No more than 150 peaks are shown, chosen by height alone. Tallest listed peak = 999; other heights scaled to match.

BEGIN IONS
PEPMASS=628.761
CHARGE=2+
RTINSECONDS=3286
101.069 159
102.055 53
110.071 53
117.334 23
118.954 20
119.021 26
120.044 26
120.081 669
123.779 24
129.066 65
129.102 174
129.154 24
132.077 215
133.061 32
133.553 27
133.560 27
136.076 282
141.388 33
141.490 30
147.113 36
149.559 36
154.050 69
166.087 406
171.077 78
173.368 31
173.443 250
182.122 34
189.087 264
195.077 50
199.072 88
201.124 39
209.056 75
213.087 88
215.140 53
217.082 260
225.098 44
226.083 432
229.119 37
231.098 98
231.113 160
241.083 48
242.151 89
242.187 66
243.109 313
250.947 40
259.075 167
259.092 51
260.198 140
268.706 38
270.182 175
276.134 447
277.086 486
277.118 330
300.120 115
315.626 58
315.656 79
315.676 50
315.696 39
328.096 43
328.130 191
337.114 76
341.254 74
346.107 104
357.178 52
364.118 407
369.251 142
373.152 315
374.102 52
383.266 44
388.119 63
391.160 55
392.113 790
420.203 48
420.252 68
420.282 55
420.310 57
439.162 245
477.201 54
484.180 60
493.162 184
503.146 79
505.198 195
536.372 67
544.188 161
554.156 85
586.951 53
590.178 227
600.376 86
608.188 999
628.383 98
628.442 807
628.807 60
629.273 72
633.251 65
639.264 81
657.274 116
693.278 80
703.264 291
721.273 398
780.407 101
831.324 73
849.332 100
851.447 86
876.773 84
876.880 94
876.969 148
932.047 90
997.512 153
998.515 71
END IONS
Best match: SEM(ox)EDLQNQF (99%)
Modifications: oxidation on M3; Elemental formula: C51H77N13O22S; Calculated mass: 1255.5027 Da; Intensity explained: 45%; Source protein: Pericentrin (PCNT, O95613); Residues whose order the peaks leave open: S1-E2, N8-Q9
Peak labels: 166.09 y1, 217.08 b2, 364.12 b3, 493.16 b4, 608.19 b5, 721.27 b6, 849.33 b7, 276.13 y2-H2O, 277.12 y2-NH3, 391.16 y3-NH3, 199.07 b2-H2O, 300.12 b3-CH4SO, 346.11 b3-H2O, 544.19 b5-CH4SO, 590.18 b5-H2O, 657.27 b6-CH4SO, 703.26 b6-H2O, 831.32 b7-H2O, 189.09 a2, 693.28 a6, 357.18 int. DLQ, 374.10 int. M(ox)ED-H2O, 392.11 int. M(ox)ED, 505.20 int. M(ox)EDL, 102.06 imm. E, 120.08 imm. F

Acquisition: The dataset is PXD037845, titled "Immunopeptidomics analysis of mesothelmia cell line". This sample is of Homo sapiens origin. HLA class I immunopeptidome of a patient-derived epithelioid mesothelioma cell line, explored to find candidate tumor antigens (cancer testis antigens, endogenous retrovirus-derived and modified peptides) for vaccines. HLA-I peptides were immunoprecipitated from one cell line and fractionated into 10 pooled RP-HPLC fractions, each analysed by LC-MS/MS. Cryomilled cells lysed in IGEPAL buffer; HLA-I complexes captured with W6/32 antibody, eluted with 10% acetic acid, RP-HPLC fractionated into 48 fractions concatenated to 10; nanoLC C18 Orbitrap Fusion DDA, HCD, no enzyme. The workflow contained no protease digestion step. The experiment used Orbitrap Fusion as its mass spectrometer.